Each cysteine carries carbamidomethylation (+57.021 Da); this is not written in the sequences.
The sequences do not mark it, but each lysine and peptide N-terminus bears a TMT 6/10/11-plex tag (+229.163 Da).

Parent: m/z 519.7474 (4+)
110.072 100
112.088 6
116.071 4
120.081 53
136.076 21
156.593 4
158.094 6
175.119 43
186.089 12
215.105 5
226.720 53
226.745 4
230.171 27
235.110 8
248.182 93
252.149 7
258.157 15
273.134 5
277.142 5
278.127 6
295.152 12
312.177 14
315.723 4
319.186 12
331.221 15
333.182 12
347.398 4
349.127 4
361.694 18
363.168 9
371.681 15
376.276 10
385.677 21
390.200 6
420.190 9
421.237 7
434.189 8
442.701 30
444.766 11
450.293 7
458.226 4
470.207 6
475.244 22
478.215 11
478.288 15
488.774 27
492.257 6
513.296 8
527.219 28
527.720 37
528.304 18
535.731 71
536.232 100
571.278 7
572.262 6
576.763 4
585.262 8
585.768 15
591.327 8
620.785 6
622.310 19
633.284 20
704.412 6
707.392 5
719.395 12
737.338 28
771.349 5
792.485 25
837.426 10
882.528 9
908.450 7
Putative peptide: CENHNADVAVDFYHR (firm)
PTMs: only the fixed ones
Molecular formula: C86[13C]4H131N26[15N]O28S
Error: +5.9 ppm
Bonds covered: 13 of 14
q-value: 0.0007
Stretches of unproven order: E2-N3
Assigned peaks:
mz,ion
175.119,y1 +R
312.177,y2 +H
156.593,y2++
475.244,y3 +Y
622.310,y4 +F
737.338,y5 +D
390.200,b1 +C
633.284,b3 +EN
385.677,b4++ +H
442.701,b5++ +N
478.215,b6++ +A
535.731,b7++ +D
585.262,b8++ +V
620.785,b9++ +A
158.094,y1-NH3
295.152,y2-NH3
434.189,b5-NH3++
527.219,b7-NH3++
576.763,b8-NH3++
186.089,internal NA
215.105,internal DV
110.072,imm H
112.088,imm R-NH3
120.081,imm F
136.076,imm Y
230.171,whole tag
527.720,b7-NH3++ isotope

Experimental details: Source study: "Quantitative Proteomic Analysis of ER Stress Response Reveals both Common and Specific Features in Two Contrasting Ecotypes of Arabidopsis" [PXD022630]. The analysed material came from Arabidopsis thaliana. Digestion of the proteins employed trypsin. Fragmentation by HCD; spectra measured on Q Exactive.